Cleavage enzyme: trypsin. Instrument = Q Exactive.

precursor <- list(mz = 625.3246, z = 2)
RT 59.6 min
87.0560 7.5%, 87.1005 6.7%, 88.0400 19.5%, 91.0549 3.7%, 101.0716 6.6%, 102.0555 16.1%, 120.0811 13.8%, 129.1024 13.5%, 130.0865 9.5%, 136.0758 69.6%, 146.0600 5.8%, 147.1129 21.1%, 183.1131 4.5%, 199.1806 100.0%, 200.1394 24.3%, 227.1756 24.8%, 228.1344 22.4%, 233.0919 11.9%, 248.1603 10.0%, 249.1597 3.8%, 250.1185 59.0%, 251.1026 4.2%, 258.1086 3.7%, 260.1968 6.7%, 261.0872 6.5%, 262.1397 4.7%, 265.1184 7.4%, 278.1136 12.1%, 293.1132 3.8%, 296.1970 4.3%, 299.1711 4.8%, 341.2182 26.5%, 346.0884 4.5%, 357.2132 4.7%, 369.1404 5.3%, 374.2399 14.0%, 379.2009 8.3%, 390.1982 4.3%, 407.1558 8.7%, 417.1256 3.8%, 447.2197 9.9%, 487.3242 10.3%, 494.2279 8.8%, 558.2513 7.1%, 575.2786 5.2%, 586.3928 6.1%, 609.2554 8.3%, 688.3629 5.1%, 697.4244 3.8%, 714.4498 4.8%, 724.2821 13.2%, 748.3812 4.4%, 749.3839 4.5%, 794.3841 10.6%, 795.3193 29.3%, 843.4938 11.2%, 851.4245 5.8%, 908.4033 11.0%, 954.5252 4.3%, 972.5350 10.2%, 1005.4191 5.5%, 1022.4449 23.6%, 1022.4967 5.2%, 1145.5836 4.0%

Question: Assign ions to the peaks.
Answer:
87.0560: a1
101.0716: Imm-Q
102.0555: Imm-E
129.1024: y1-H2O
130.0865: y1-NH3
136.0758: Imm-Y
147.1129: y1
250.1185: a2
260.1968: y2
261.0872: b2-NH3
278.1136: b2
357.2132: y3-NH3
374.2399: y3
407.1558: b3
487.3242: y4
586.3928: y5
697.4244: y6-NH3
714.4498: y6
843.4938: y7
954.5252: y8-H2O
972.5350: y8

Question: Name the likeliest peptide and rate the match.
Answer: NYEEQVINLK - near certain
Looks chimeric with: LINLADDDMTK, charge 2, m/z 624.81; its peaks: b2 227.1756, y2 248.1603, b3 341.2182, y3 379.2009, y4 494.2279, y5 609.2554, y6 724.2821, y7 795.3193, y8 908.4033, y9 1022.4449